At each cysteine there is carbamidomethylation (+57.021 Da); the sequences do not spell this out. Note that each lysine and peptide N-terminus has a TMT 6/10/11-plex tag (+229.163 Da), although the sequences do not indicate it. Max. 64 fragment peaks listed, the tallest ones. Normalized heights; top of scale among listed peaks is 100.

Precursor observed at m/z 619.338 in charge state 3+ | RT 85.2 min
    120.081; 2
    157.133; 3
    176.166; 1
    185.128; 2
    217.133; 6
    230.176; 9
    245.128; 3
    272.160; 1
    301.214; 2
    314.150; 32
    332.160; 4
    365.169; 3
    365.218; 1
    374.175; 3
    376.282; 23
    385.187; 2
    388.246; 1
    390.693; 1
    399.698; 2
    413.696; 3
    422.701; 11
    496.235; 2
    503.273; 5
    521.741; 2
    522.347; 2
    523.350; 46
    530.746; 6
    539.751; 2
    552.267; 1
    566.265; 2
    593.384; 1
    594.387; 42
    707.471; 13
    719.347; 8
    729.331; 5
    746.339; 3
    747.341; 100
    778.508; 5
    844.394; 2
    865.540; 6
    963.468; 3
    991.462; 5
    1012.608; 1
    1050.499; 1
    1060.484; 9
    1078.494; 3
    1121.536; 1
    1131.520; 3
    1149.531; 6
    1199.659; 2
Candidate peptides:
* ASDDEPFSALAFK, confident
Mods: only the fixed ones
Formula: C79[13C]8H132N16[15N]2O26
Cleavages seen: 11 of 12
Taxon: Escherichia coli
Cleavage: one end was not made by the enzyme
Assignments:
747.341 b(5)
523.350 y(2)
594.387 y(3)
314.150 int(PFS-H2O)
376.282 y(1)
707.471 y(4)
1060.484 b(8)-H2O
719.347 a(5)
1149.531 b(9)
217.133 int(PF-CO)
865.540 y(6)
503.273 b(3)
729.331 b(5)-H2O
778.508 y(5)
991.462 b(7)
332.160 int(PFS)
1078.494 b(8)
374.175 int(EPF)
1131.520 b(9)-H2O
157.133 int(AL-CO)
245.128 int(PF)
963.468 a(7)
120.081 imm F
185.128 int(AL)
844.394 b(6)
301.214 b(1)
1121.536 a(9)
272.160 int(SAL)
388.246 b(2)
1012.608 y(7)
1050.499 a(8)

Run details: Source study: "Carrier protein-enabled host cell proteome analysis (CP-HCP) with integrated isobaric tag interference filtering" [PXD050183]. Taxonomy: Escherichia coli. Sample conditions: strain: DH5-alpha; material: cell lysate digest; medium: LB broth. Proteins were proteolysed with trypsin. The fragmentation method was HCD, and the measurements were made on Orbitrap Fusion.